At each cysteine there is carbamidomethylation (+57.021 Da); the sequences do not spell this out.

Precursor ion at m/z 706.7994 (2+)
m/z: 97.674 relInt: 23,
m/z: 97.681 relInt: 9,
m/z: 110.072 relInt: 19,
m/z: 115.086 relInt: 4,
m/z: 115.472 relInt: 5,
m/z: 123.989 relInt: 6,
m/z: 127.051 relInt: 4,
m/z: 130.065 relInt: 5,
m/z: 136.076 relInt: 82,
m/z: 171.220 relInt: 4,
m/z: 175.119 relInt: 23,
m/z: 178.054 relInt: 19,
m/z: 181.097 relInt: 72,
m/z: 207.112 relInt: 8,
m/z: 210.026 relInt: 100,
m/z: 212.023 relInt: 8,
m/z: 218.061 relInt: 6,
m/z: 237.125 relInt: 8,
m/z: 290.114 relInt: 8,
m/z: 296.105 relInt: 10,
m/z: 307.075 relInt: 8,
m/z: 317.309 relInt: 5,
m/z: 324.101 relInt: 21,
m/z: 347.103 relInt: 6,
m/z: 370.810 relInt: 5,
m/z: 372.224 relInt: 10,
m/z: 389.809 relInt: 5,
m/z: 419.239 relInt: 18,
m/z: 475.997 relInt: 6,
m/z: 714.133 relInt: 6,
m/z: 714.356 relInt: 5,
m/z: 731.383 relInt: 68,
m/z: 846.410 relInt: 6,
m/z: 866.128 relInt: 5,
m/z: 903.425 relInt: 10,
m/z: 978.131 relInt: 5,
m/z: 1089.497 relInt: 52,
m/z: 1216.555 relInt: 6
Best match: YCGEGDPNTPFR [high, 99%]
Modified residues: only the fixed ones; Theoretical neutral mass: 1411.5827 Da; Mass error: +1.1 ppm; Share of listed intensity explained: 46%; Cleavages seen: 6 of 11; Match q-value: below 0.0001; Protein: Uncharacterized protein (LtaPh_1612200, A0A640KCQ4); Residues: 322-333
Interpreted peaks: immonium Y = 136.076 | y1 = 175.119 | internal CG = 218.061 | a2 = 296.105 | b2 = 324.101 | internal CGE = 347.103 | y3 = 419.239 | y6-NH3 = 714.356 | y6 = 731.383 | y7 = 846.410 | y8 = 903.425 | y10 = 1089.497

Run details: The study covers Leishmania tarentolae and Trypanosoma cruzi cruzi. Cleavage enzyme: trypsin. The fragmentation method was HCD, and the measurements were made on Q Exactive.